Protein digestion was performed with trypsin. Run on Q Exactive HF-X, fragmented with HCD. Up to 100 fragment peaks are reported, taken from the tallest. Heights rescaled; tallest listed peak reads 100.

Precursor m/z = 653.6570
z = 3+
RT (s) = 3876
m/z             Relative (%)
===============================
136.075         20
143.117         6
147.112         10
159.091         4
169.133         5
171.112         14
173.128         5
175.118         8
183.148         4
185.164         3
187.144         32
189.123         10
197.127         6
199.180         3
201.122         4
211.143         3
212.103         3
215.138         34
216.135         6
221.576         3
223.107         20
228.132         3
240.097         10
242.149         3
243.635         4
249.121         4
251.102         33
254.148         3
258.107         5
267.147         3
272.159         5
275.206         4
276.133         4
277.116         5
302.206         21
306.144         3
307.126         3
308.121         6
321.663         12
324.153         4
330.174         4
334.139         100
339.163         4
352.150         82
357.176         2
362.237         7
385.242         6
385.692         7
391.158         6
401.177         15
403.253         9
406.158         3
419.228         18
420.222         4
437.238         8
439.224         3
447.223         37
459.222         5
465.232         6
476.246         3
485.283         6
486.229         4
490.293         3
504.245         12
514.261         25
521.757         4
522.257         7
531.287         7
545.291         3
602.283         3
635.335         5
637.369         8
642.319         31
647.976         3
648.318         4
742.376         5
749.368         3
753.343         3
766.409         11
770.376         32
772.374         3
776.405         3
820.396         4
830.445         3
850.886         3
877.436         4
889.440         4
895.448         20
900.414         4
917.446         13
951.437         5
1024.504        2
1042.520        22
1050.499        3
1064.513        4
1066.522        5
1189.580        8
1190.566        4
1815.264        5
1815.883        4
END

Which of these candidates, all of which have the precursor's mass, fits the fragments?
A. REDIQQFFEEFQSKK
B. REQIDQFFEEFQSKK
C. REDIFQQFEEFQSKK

REDIQQFFEEFQSKK, option A. The number of matched b and y ions is 19 for A, 17 for B and 14 for C.

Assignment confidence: 99%
Ion assignments:
y1	147.112
b4-NH3^2	249.121
y2	275.206
b5^2	321.663
internal DIQ	357.176
y3	362.237
b6^2	385.692
b3	401.177
internal FEE	406.158
y7-H2O^2	439.224
b7^2	459.222
y4	490.293
b4	514.261
y8^2	521.757
y5	637.369
b5	642.319
prec-NH3^3	647.976
a6	742.376
b6-NH3	753.343
y6	766.409
b6	770.376
y7-H2O	877.436
y7	895.448
b7-NH3	900.414
b7	917.446
y8-H2O	1024.504
y8	1042.520
b8	1064.513
y9	1189.580